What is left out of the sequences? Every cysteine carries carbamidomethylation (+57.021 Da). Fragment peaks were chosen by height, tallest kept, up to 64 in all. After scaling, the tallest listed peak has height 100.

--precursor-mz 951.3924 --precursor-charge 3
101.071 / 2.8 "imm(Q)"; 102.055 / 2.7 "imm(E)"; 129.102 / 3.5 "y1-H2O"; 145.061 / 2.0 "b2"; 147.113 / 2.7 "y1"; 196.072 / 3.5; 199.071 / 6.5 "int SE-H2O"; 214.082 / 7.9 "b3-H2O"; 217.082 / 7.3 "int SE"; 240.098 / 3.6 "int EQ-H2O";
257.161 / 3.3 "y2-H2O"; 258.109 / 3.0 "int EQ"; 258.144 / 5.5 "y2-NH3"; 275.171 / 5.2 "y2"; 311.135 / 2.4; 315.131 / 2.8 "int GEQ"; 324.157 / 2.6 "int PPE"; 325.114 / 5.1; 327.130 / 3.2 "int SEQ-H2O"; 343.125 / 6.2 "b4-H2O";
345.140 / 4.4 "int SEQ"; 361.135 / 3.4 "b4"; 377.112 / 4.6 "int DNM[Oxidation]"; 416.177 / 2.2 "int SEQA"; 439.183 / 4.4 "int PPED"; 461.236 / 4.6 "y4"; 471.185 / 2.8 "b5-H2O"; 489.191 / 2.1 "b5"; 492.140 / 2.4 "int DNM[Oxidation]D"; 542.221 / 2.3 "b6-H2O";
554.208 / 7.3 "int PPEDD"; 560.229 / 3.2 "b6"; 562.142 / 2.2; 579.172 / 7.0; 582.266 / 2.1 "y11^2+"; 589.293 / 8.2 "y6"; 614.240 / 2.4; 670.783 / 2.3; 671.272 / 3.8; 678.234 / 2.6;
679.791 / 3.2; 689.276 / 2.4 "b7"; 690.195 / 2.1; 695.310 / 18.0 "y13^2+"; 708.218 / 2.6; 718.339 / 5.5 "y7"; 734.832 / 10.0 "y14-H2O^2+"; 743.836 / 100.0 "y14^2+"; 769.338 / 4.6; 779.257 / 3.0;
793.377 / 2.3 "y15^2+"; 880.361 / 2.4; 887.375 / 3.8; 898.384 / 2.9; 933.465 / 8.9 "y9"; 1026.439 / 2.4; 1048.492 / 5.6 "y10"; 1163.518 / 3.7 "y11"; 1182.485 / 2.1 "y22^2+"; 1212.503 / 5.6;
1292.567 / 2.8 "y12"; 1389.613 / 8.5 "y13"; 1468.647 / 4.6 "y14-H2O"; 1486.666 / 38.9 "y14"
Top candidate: GSSEQAESDNM[Oxidation]DVPPEDDSKEGAGEQK 0.99
PTMs: oxidation on M11; Elemental formula: C111H174N32O54S; Calculated monoisotopic mass: 2851.1574 Da; Backbone bonds with an ion: 17 of 26; Protein: Interleukin enhancer-binding factor 3 (ILF3, Q12906); Location: 55-81; Residues the ladder does not order: G1-S2, S3-E4, S8-D12, S19-K20, G22-A23, G24-E25

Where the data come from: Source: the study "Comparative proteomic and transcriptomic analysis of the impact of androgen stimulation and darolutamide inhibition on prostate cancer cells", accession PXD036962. The sample is from Homo sapiens. The sample: strain: VCaP; material: prostate cancer cell line. Digested with trypsin. Which instrument and fragmentation? Q Exactive Plus and HCD.